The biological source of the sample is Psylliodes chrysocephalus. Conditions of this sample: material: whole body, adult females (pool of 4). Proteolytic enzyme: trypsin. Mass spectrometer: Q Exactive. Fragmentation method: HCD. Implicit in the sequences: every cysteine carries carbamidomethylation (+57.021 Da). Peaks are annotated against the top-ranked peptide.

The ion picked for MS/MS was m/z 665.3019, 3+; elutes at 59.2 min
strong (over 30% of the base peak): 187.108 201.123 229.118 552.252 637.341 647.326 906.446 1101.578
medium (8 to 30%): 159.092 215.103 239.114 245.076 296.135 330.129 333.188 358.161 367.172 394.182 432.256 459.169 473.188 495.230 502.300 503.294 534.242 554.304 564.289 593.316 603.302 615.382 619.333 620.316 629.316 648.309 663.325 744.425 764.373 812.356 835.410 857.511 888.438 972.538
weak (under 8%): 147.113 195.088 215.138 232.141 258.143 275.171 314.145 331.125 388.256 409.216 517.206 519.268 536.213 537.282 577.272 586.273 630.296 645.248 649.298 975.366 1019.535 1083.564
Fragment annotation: 232.14 y2, 333.19 y3, 432.26 y4, 503.29 y5, 663.33 y6, 764.37 y7, 835.41 y8, 906.45 y9, 1019.54 y10, 215.10 b2, 330.13 b3, 459.17 b4, 645.25 b5, 975.37 b8, 888.44 y9-H2O, 187.11 a2, 258.14 int. VTG, 331.13 int. SDQ, 517.21 int. WSDQ, 159.09 imm W
ID: DVDEWSDQIAATCAVTGR [99%]
Mods: only the fixed ones
Molecular formula: C82H128N24O32S
Calculated monoisotopic mass: 1992.8847 Da
Bond coverage: 13 of 17
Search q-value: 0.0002
Organism: Psylliodes chrysocephalus
Neutral mass: 1992.884 Da
Looks chimeric with: DIEDLELNLQK, charge 2, m/z 665.35; its peaks: 147.11 y1, 229.12 b2, 275.17 y2, 358.16 b3, 388.26 y3, 473.19 b4, 502.30 y4, 586.27 b5, 615.38 y5, 744.43 y6, 857.51 y7, 972.54 y8, 1101.58 y9